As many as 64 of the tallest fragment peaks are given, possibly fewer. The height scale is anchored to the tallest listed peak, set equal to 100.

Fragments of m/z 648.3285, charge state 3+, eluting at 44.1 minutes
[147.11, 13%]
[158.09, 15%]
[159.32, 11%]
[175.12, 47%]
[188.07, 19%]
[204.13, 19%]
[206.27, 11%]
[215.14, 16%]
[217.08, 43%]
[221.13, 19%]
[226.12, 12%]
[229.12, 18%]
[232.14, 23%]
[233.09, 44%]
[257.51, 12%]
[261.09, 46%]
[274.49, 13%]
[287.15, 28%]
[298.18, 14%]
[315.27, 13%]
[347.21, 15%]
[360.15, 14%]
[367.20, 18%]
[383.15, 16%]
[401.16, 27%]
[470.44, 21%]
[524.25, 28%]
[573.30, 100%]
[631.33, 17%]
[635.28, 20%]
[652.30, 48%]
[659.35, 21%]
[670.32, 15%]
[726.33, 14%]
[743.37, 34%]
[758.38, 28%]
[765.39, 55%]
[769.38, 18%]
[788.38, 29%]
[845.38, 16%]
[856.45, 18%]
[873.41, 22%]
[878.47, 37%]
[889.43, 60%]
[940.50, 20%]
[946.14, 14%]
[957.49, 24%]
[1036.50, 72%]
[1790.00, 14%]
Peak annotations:
175.12 → y1 +R
347.21 → y3 +AT
573.30 → y5 +PE
287.15 → y5 2+
758.38 → y7 +GQ
873.41 → y8 +D
743.37 → b7
856.45 → b8 +L
957.49 → b9 +T
158.09 → y1-NH3
726.33 → b7-NH3
Suggested sequence: LSARGEELTLDGQPEATR (confidence 0.90)
Elemental formula: C80H135N25O31; Monoisotopic mass: 1941.9756 Da; Precursor error: -6.1 ppm; Matched intensity: 27%; Cleavages seen: 8 of 17; From protein: PhoH-like protein (ybeZ, A0A0K2GJL4); Neutral mass: 1941.964 Da
Further peaks fit a co-eluting peptide: TDTTLIQYEGR [z=2] - b2 217.08, y2 232.14, y4 524.25, y5 652.30, y6 765.39, y7 878.47

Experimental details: The sample derives from Nitrospira moscoviensis. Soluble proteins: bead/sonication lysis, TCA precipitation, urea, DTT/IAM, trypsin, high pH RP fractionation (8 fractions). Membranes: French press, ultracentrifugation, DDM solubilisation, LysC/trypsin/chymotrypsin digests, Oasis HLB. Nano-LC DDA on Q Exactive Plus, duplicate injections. Proteins were cut into peptides with trypsin.